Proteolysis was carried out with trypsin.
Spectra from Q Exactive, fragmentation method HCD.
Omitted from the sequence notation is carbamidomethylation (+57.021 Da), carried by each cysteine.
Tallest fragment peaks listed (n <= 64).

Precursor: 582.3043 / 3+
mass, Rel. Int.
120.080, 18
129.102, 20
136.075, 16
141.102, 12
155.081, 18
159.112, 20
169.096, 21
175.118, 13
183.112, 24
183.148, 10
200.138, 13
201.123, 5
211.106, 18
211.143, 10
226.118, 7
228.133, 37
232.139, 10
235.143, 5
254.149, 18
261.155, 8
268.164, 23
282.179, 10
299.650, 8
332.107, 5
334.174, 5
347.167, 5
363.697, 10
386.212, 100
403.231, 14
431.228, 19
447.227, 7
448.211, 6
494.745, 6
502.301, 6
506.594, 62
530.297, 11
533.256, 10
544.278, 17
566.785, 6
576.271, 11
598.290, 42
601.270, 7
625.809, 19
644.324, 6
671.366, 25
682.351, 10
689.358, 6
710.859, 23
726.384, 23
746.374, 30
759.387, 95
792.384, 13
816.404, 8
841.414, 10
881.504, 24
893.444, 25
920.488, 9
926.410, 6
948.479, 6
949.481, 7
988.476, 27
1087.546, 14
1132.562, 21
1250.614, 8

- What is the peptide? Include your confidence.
  INPGLYVFDKPDPNR, secure

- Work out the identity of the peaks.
  * 120.08 = F immonium
* 136.08 = Y immonium
* 155.08 = internal PG
* 175.12 = y1
* 200.14 = a2
* 211.11 = b2-NH3
* 228.13 = b2
* 268.16 = internal PGL
* 299.65 = y5++
* 334.17 = internal GLY
* 363.70 = y6++
* 386.21 = y3
* 431.23 = internal PGLY
* 494.75 = y8++
* 506.59 = y13+++
* 530.30 = internal PGLYV
* 544.28 = y9++
* 598.29 = y5
* 625.81 = y10++
* 682.35 = y11++
* 710.86 = y12++
* 726.38 = y6
* 759.39 = y13++
* 816.40 = y14++
* 841.41 = y7
* 988.48 = y8
* 1087.55 = y9
* 1250.61 = y10